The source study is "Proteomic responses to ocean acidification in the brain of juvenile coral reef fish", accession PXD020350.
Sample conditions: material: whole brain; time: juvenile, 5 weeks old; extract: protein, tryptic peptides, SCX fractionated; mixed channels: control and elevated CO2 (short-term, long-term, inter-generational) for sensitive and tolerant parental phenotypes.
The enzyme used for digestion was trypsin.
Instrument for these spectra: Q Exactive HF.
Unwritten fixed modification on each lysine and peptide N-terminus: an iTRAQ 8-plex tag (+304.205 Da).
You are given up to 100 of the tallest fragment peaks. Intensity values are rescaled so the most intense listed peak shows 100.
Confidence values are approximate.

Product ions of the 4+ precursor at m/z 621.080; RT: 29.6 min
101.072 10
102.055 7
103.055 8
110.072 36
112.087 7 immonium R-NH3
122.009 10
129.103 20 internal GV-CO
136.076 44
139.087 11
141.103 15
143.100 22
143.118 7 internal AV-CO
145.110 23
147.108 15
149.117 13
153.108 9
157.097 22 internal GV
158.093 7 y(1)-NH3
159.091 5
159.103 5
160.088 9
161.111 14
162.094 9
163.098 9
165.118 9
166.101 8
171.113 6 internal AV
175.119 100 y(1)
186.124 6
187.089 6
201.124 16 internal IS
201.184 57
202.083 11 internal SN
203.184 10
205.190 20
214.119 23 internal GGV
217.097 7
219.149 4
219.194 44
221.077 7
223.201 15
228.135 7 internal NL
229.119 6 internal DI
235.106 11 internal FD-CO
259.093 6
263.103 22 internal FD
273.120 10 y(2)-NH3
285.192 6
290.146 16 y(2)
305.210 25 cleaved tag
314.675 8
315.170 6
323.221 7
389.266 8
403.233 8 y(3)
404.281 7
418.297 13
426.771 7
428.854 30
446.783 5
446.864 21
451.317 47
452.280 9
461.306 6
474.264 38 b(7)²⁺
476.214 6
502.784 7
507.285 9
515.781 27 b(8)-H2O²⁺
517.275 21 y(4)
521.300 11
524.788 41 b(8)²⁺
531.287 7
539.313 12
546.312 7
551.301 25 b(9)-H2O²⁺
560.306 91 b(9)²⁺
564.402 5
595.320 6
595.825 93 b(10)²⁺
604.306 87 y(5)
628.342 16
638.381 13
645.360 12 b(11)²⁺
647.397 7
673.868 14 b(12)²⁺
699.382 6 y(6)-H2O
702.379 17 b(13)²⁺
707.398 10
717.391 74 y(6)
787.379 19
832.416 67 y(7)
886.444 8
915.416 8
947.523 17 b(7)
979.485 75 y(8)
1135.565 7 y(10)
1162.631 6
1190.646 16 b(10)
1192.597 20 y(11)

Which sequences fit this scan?
RGTGGVDTAAVGGVFDISNLDR
ID confidence: secure, 99%